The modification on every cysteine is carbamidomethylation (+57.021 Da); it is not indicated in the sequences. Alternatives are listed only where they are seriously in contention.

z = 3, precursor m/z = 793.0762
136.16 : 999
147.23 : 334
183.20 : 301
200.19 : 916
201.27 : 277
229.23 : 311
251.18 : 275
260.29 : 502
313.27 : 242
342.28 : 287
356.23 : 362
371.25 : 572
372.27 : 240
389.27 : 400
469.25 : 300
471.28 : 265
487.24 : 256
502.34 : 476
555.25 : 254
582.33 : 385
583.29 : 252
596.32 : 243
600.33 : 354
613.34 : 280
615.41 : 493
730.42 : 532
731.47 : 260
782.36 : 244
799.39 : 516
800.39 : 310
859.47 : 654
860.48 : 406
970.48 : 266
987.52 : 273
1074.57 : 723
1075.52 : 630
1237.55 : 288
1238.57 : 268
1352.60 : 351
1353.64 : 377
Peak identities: imm(Y) (136.16); b2 (200.19); y9 (1074.57); y7 (859.47); y3-H2O (371.25); y6 (730.42); b8 (799.39); y2 (260.29); y5 (615.41); y4 (502.34); y7 iso1 (860.48); y3 (389.27); y11 (1352.60); y1 (147.23); b8 iso1 (800.39); y10 (1237.55); b6 (613.34); y8 (987.52); y10 iso1 (1238.57); y8-NH3 (970.48); y6 iso1 (731.47); b8-NH3 (782.36); b6-NH3 (596.32); b3 (313.27)
Candidates:
#1 AQINSVADLLDYSQEDLLEIK (0.99)
Modifications: none
Chemical formula: C104H169N25O38
Monoisotopic mass: 2376.2060 Da
Mass error: +0.3 ppm
Matched intensity: 67%
Bonds covered: 15 of 20
From protein: DNA-directed RNA polymerase subunit alpha (rpoA, Q110D1)
Organism: Trichodesmium erythraeum

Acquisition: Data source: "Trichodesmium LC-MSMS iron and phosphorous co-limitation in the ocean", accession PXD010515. Sampled organism(s): Trichodesmium erythraeum IMS101. Recorded for this sample: strain: IMS101. Enzyme: trypsin. Instrument of acquisition: Orbitrap Fusion. Fragment tolerance: 0.5 m/z.